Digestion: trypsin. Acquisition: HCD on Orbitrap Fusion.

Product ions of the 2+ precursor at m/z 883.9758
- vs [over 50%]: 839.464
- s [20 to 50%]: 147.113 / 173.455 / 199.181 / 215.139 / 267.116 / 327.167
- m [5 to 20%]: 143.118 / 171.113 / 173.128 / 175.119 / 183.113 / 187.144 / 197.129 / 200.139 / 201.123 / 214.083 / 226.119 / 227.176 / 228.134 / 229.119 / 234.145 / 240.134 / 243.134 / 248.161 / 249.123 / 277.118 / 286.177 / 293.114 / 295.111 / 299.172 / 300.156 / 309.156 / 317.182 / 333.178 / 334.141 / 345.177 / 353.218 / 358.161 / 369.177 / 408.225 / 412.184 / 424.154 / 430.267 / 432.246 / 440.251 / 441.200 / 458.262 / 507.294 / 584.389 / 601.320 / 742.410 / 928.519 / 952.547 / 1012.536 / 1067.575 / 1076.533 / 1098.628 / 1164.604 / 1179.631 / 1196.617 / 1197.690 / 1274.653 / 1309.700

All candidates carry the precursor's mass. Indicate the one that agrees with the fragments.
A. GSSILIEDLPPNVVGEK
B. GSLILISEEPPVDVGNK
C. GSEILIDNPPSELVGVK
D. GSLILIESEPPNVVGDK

It is A, GSSILIEDLPPNVVGEK. Matches among the b and y ions: 11 for A, 1 for B, 1 for C and 1 for D.

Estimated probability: 90%
What each peak is: 839.464 y8, 327.167 b4-18, 147.113 y1, 507.294 internal-PPNVV, 1196.617 y11, 408.225 internal-PPNV, 742.410 y7, 952.547 y9, 345.177 b4, 432.246 y4, 309.156 internal-PPN, 440.251 b5-18, 430.267 a5, 333.178 y3, 1309.700 y12, 214.083 b3-18, 358.161 internal-IED, 1067.575 y10, 458.262 b5, 317.182 a4